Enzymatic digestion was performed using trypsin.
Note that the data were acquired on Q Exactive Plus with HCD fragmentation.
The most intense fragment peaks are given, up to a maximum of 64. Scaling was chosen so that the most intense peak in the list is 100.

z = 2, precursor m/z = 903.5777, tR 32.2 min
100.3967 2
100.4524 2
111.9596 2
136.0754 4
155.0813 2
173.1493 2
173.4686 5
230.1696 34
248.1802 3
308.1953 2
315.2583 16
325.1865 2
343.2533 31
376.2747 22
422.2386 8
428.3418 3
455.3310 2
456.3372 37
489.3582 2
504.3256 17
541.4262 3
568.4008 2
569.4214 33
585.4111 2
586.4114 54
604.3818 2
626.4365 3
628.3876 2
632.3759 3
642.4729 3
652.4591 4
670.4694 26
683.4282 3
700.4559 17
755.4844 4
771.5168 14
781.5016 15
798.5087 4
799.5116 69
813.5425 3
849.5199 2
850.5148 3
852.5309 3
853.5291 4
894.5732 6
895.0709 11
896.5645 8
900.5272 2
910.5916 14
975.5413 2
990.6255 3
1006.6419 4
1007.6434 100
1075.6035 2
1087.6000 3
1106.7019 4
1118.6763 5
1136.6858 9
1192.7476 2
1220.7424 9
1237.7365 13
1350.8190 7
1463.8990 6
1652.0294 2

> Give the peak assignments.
{"y1": 376.2747, "y2": 489.3582, "y3": 586.4114, "y4": 700.4559, "y5": 813.5425, "y6": 910.5916, "y7": 1007.6434, "y7(2+)": 504.3256, "y8": 1136.6858, "y9": 1237.7365, "y10": 1350.8190, "y11": 1463.8990, "b1": 343.2533, "b2": 456.3372, "b3": 569.4214, "b4": 670.4694, "b5": 799.5116, "b6": 896.5645, "b8": 1106.7019, "b9": 1220.7424, "y3-H2O": 568.4008, "y4-NH3": 683.4282, "y7-NH3": 990.6255, "y8-H2O": 1118.6763, "b4-H2O": 652.4591, "b5-H2O": 781.5016, "a1": 315.2583, "a2": 428.3418, "a3": 541.4262, "a4": 642.4729, "a5": 771.5168, "a9": 1192.7476, "prec-H2O(2+)": 894.5732, "prec-NH3(2+)": 895.0709, "int. PPL": 308.1953, "int. PLN": 325.1865, "int. PPLN": 422.2386, "int. PPLNPL": 632.3759, "tag ion": 230.1696}

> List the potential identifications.
- [+229.1629]-ILLTEPPLNPLK[+229.1629] | 99%

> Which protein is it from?
Actin-related protein 2 (CTHT_0041870, G0SAD3, Chaetomium thermophilum), residues 105 to 116.

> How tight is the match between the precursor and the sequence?
A theoretical m/z of 903.5789 puts the error at -1.3 ppm.